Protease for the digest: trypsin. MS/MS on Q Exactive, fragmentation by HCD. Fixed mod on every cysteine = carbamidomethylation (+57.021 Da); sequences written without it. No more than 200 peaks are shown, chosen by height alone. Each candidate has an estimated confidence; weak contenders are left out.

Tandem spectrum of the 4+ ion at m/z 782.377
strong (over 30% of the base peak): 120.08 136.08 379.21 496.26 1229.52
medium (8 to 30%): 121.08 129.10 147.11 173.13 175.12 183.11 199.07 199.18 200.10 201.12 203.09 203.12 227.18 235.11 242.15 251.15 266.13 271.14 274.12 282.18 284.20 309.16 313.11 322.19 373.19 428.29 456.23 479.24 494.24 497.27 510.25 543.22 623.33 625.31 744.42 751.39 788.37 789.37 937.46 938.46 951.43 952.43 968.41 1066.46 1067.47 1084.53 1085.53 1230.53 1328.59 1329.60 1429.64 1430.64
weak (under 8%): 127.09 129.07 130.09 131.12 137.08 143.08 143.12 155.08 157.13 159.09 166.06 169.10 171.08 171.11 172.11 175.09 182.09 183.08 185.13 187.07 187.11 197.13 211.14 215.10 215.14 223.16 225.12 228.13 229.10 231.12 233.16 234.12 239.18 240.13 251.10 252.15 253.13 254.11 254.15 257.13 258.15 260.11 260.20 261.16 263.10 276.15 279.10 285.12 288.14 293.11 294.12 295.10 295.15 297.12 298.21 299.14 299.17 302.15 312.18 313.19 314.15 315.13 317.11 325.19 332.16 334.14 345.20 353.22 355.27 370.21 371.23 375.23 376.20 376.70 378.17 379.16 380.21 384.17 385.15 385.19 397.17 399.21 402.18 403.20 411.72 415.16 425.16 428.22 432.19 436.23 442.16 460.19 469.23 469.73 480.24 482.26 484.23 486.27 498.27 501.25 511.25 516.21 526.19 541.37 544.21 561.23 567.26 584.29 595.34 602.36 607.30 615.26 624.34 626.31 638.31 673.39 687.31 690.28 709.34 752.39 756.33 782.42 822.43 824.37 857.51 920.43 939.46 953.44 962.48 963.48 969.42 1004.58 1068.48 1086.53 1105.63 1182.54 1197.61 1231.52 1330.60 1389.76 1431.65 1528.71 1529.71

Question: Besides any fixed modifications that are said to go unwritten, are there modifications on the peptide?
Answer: No, there is none to report.

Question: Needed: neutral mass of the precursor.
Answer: By the relation M = (m/z − 1.00728) × 4, M is 3125.479 Da.

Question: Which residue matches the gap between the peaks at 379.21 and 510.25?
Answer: The distance between the peaks is 131.04, which fits the residue mass of methionine (M), 131.04.

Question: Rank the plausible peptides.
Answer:
  IHQMLQADFLQAAMVTVYDYYEPSHR	99%

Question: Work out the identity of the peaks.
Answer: imm F = 120.08 | y4 = 496.26 | imm Y = 136.08 | y9 = 1229.52 | b3 = 379.21 | b2 = 251.15 | y7 = 951.43 | y1 = 175.12 | b8 = 937.46 | y9 M+1 = 1230.53 | b4 = 510.25 | b5 = 623.33 | y8 = 1066.46 | int. VT-CO = 173.13 | y6 = 788.37 | int. VT = 201.12 | y11 = 1429.64 | y4 M+1 = 497.27 | int. LQ = 242.15 | y7 M+1 = 952.43 | y5 = 625.31 | y11 M+1 = 1430.64 | b9 = 1084.53 | int. QAA = 271.14 | int. AM = 203.09 | y8 M+1 = 1067.47 | int. AAM = 274.12 | int. QA = 200.10 | b8 M+1 = 938.46 | b6 = 751.39 | y10 = 1328.59 | b9 M+1 = 1085.53 | y4-NH3 = 479.24 | int. QML = 373.19 | int. HQ = 266.13 | int. MV-CO = 203.12 | int. DF-CO = 235.11 | y6 M+1 = 789.37 | int. VT-H2O = 183.11 | y10 M+1 = 1329.60 | imm F M+1 = 121.08 | int. MVT-H2O = 314.15 | int. FL-CO = 233.16 | y9 M+2 = 1231.52 | int. AM-CO = 175.09 | b6²⁺ = 376.20 | b4 M+1 = 511.25 | b7 = 822.43 | b5 M+1 = 624.34 | int. MVT = 332.16 | int. MV = 231.12 | b8²⁺ = 469.23 | int. QAD = 315.13 | y11 M+2 = 1431.65 | y2 = 312.18 | int. YD = 279.10 | b3 M+1 = 380.21 | int. QA-CO = 172.11 | b6 M+1 = 752.39 | b8 M+2 = 939.46 | y5 M+1 = 626.31 | a5 = 595.34 | y12 = 1528.71 | y12 M+1 = 1529.71 | int. ADF = 334.14 | int. AD = 187.07 | int. DF = 263.10 | y7 M+2 = 953.44 | b2 M+1 = 252.15 | int. QM = 260.11 | int. LQA = 313.19 | y8 M+2 = 1068.48 | int. QMLQ = 501.25 | int. QAAM = 402.18 | int. YE = 293.11 | int. YDY = 442.16 | int. FL = 261.16 | b8²⁺ M+1 = 469.73 | int. YD-CO = 251.10 | y3 = 399.21 | int. AMV = 302.15 | b9 M+2 = 1086.53 | b10 = 1197.61 | y2-NH3 = 295.15 | y10 M+2 = 1330.60 | y4-NH3 M+1 = 480.24 | imm Y M+1 = 137.08 | b7²⁺ = 411.72 | y5-H2O = 607.30 | int. HQM = 397.17 | a4 = 482.26 | y9²⁺ = 615.26 | int. AA = 143.08 | b8-NH3 = 920.43 | a2 = 223.16 | y4 M+2 = 498.27 | int. VYD = 378.17 | b6²⁺ M+1 = 376.70

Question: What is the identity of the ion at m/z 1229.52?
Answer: It is y9 at m/z 1229.52: the last 9 residues (YDYYEPSHR), charge 1+.

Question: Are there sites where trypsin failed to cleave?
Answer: No, none.